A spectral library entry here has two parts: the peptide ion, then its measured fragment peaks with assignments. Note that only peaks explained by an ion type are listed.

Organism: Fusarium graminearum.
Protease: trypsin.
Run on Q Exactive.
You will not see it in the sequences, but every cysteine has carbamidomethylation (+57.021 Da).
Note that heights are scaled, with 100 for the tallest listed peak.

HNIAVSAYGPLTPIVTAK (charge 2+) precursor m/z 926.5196
252.11	100 "b2",
628.40	77 "y6",
436.23	63 "b4",
365.19	56 "b3",
1317.75	56 "y13",
535.30	44 "b5",
996.61	43 "y10",
347.18	40 "b3-H2O",
319.20	31 "y3",
1159.68	29 "y11",
1224.64	23 "b12",
856.44	23 "b8",
1487.85	23 "y15",
418.27	21 "y4",
1416.81	20 "y14",
729.45	20 "y7",
1600.93	18 "y16",
913.46	18 "b9",
183.15	17 "internal PL-CO",
939.59	17 "y9",
693.37	16 "b7",
507.30	15 "a5",
1123.59	15 "b11",
211.14	13 "internal PL",
228.13	13 "internal NI",
675.36	13 "b7-H2O",
147.11	13 "y1",
312.19	12 "internal PLT",
310.21	12 "internal PIV",
299.17	12 "internal NIA",
129.10	11 "y1-H2O",
218.15	11 "y2",
604.32	11 "b6-H2O",
1206.64	10 "b12-H2O",
235.08	10 "b2-NH3",
369.21	10 "internal GPLT",
1714.99	10 "y17"
ID confidence: very strong, 99%